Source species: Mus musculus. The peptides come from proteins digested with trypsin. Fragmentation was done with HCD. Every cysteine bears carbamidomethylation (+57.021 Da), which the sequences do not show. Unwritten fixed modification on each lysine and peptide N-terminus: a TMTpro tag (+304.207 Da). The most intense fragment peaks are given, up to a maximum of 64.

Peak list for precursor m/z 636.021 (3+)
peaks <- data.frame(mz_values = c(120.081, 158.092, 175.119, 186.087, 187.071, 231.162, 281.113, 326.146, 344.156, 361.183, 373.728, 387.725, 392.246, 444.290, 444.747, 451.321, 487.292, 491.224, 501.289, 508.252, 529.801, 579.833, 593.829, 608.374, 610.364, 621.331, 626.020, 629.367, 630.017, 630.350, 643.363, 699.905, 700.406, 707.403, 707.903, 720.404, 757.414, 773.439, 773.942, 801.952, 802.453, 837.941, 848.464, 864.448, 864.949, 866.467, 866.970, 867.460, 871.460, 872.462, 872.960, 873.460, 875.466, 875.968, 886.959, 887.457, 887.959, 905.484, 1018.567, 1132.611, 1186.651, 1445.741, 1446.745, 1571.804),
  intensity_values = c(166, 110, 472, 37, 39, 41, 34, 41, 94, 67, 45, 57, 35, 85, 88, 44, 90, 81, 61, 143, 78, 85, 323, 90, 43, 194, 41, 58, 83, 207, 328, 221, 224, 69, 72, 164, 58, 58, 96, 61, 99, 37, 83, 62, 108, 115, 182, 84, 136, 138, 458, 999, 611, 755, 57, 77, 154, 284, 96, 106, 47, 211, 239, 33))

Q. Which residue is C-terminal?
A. R, that is, arginine.

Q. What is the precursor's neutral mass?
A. Using (m/z − 1.00728) × 3, the mass is 1905.041 Da.

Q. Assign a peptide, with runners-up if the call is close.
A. RPSENLGQVLFGER
Probability: 99%

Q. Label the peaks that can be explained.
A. y1 175.119; b9 2+ 643.363; b8 2+ 593.829; y8 905.484; y13 M+1 1446.745; b10 2+ M+1 700.406; b10 2+ 699.905; y13 1445.741; parent-NH3 3+ 630.350; y5 621.331; b13 2+ M+1 866.970; F immonium 120.081; y6 720.404; y4 508.252; b5-NH3 M+1 872.462; b5-NH3 871.460; b13 2+ 866.467; y1-NH3 158.092; y10 1132.611; b12 2+ M+1 802.453; y9 1018.567; b11 2+ M+1 773.942; y3-NH3 344.156; b5 2+ 444.747; y7 848.464; parent-H2O 3+ 630.017; y4-NH3 491.224; b7 2+ 529.801; y3 361.183; b12 2+ 801.952; b6 2+ 501.289; b4-NH3 757.414; b11 2+ 773.439; b4 2+ 387.725; b8 1186.651; b1 2+ 231.162; int GE 187.071; int GQ 186.087